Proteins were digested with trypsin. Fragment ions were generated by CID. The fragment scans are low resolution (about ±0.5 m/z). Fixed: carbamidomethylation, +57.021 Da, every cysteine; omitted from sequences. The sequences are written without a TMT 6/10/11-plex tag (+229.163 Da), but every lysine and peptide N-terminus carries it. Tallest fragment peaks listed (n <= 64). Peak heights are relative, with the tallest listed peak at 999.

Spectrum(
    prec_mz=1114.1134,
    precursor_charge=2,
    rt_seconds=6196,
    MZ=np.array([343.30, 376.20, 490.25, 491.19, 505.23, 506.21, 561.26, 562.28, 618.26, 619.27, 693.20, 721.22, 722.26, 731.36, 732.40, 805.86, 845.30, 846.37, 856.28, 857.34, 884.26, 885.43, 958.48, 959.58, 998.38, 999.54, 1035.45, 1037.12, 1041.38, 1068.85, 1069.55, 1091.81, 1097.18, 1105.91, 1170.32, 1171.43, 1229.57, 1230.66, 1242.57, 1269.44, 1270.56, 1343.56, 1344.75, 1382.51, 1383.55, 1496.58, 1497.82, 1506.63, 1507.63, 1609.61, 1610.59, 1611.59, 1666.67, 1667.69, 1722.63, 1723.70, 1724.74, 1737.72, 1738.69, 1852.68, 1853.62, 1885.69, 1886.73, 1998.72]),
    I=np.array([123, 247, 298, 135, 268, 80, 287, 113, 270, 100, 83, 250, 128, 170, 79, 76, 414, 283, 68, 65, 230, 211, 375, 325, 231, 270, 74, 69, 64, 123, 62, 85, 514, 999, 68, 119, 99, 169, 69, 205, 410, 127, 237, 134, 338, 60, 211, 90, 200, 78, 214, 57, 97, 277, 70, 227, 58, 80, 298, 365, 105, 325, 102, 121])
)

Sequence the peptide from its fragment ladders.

Precursor at m/z 1114.1134 and 2+, hence neutral mass 2226.212 Da.

The y-ion series, read from the C-terminus, with a start of 19.018 (water plus a proton):
y1 376.20: +357.18 = K(+229.16)
y2 505.23: +129.03 = E
y3 618.26: +113.03 = L/I
y4 731.36: +113.10 = L/I
y5 845.30: +113.94 = N
y6 958.48: +113.18 = L/I
y? 1229.57: +271.09 = possibly D + R
y? 1343.56: +113.99 = N
y? 1506.63: +163.07 = Y
y? 1666.67: +160.04 = C(+57.02)
y? 1737.72: +71.05 = A
From the final y ion to the full peptide (MH+): 489.50 = possibly E + M, or F + L/I, or L/I + M(+15.99), or P + Y, after taking off the terminal +229.16

From a start of one proton (1.007), the b ions read from the N-terminal end:
b1 343.30: +342.29 = L/I with the terminal +229.16
b2 490.25: +146.95 = F
b3 561.26: +71.01 = A
b4 721.22: +159.96 = C(+57.02)
b5 884.26: +163.04 = Y
b6 998.38: +114.12 = N
b8 1170.32: +171.94 = possibly A + T, or D + G
b9 1269.44: +99.12 = V
b10 1382.51: +113.07 = L/I
b11 1496.58: +114.07 = N
b12 1609.61: +113.03 = L/I
b13 1722.63: +113.02 = L/I
From the final b ion to the whole peptide (MH+ minus water): 486.58 = possibly E + K(+229.16)

Reading, N- to C-terminus: LFACYN<gap 171.94>VLNLLEK (unresolved stretches are given as masses). L is written for L/I.

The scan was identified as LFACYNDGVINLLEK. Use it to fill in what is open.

171.94: DG, 172.048 by calculation
Calculated mass 2226.212 Da; observed 2226.212 Da.

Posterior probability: 99%
Peak identities: 376.20 = y1 | 505.23 = y2 | 618.26 = y3 | 731.36 = y4 | 845.30 = y5 | 958.48 = y6 | 1229.57 = y9 | 1343.56 = y10 | 1506.63 = y11 | 1666.67 = y12 | 1737.72 = y13 | 343.30 = b1 | 490.25 = b2 | 561.26 = b3 | 721.22 = b4 | 884.26 = b5 | 998.38 = b6 | 1170.32 = b8 | 1269.44 = b9 | 1382.51 = b10 | 1496.58 = b11 | 1609.61 = b12 | 1722.63 = b13 | 693.20 = a4 | 856.28 = a5 | 1105.91 = prec-NH3²⁺ | 506.21 = y2 iso1 | 562.28 = b3 iso1 | 619.27 = y3 iso1 | 722.26 = b4 iso1 | 732.40 = y4 iso1 | 846.37 = y5 iso1